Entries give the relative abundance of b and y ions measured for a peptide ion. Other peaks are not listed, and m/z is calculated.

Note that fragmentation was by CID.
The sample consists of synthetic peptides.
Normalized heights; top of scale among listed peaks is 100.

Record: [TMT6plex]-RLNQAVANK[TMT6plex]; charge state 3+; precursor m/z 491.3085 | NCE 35
307.203 13 b3²⁺
371.232 26 b4²⁺
376.276 70 y1
386.271 4 b1
406.751 70 b5²⁺
430.264 9 y6²⁺
456.285 100 b6²⁺
487.285 4 y7²⁺
548.825 13 b8²⁺
561.356 91 y3
613.398 9 b3
660.424 35 y4
731.461 9 y5
812.494 13 b5
911.562 9 b6

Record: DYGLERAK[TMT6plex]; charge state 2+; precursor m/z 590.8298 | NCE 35
336.119 2 b3
376.276 5 y1
423.274 1 y5²⁺
447.313 5 y2
451.785 2 y6²⁺
533.316 100 y7²⁺
734.347 1 b6
805.384 1 b7

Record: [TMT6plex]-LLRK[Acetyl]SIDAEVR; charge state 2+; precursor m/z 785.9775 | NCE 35
274.187 30 y2
343.254 4 b1
456.338 3 b2
474.267 63 y4
549.348 10 b7²⁺
558.312 2 y9²⁺
584.866 1 b8²⁺
589.294 2 y5
612.439 4 b3
614.854 2 y10²⁺
649.388 12 b9²⁺
698.922 16 b10²⁺
702.378 1 y6
869.577 1 b5
959.516 5 y8
982.661 2 b6
1097.688 100 b7
1168.725 4 b8
1228.701 1 y10
1297.768 32 b9
1396.836 10 b10

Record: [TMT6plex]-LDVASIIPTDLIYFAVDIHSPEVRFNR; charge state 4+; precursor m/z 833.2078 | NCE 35
458.281 2 b2
459.251 1 y7²⁺
502.767 1 y8²⁺
557.350 2 b3
571.297 1 y9²⁺
627.839 3 y10²⁺
628.387 4 b4
655.011 1 y16³⁺
685.352 3 y11²⁺
691.400 1 y5
715.419 8 b5
731.048 1 y18³⁺
734.886 4 y12²⁺
770.405 6 y13²⁺
797.081 36 y20³⁺
820.442 3 y6
843.939 5 y14²⁺
901.482 1 y23³⁺
925.471 16 y15²⁺
941.587 24 b7
982.013 4 y16²⁺
1038.640 3 b8
1096.068 4 y18²⁺
1146.592 4 y19²⁺
1163.648 1 b19²⁺
1195.119 100 y20²⁺
1251.661 4 y21²⁺
1254.714 1 b10